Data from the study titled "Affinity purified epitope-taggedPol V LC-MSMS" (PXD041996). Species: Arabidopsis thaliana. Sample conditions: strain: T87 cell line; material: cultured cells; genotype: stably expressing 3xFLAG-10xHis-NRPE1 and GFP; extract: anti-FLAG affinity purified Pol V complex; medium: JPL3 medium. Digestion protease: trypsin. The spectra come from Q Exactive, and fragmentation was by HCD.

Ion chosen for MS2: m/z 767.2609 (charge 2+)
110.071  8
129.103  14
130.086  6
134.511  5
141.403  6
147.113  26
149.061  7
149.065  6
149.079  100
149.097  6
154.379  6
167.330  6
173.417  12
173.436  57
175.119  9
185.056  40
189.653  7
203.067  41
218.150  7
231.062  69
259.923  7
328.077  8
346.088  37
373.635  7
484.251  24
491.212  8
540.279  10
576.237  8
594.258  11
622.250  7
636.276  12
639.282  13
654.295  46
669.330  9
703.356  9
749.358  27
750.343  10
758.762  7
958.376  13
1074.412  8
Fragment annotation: y(1) +K at 147.113 | y(2) +A at 218.150 | y(4) +HE at 484.251 | y(8) at 958.376 | b(2) +DD at 231.062 | b(3) +D at 346.088 | y(1)-H2O at 129.103 | y(1)-NH3 at 130.086 | b(3)-H2O at 328.077 | a(2) at 203.067 | immonium H at 110.071
Candidate sequences:
- DDDDDDDEDHEAK (0.99)
Mods: none
Molecular formula: C57H80N16O34
Calculated monoisotopic mass: 1532.5023 Da
Error: +3.2 ppm
Explained intensity: 35%
Bonds covered: 6 of 12
Residues the ladder does not order: D6-D9, H10-E11